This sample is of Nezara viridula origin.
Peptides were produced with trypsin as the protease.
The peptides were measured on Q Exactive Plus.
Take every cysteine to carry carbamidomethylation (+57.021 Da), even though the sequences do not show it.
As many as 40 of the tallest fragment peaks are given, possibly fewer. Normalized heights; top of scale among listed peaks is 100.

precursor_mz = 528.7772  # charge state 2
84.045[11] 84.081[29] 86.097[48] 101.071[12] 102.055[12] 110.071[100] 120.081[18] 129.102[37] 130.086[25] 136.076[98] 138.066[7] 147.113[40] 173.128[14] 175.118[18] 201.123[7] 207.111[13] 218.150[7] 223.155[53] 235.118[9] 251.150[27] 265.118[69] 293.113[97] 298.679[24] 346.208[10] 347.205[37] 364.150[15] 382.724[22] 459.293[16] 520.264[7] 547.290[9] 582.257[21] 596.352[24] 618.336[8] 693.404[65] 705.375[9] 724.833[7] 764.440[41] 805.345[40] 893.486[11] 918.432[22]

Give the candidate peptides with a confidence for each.
1. YEAPHLQAK (confident)

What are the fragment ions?
m/z 84.045: immonium E-H2O
m/z 84.081: immonium K-NH3
m/z 86.097: immonium L/I
m/z 101.071: immonium Q
m/z 102.055: immonium E
m/z 110.071: immonium H
m/z 129.102: y1-H2O
m/z 130.086: y1-NH3
m/z 136.076: immonium Y
m/z 147.113: y1
m/z 201.123: y2-NH3
m/z 218.150: y2
m/z 223.155: int(HL-CO)
m/z 235.118: int(PH)
m/z 251.150: int(HL)
m/z 265.118: a2
m/z 293.113: b2
m/z 298.679: y5++
m/z 346.208: y3
m/z 347.205: y6++
m/z 364.150: b3
m/z 382.724: y7++
m/z 459.293: y4
m/z 520.264: p-NH3++
m/z 596.352: y5
m/z 693.404: y6
m/z 764.440: y7
m/z 893.486: y8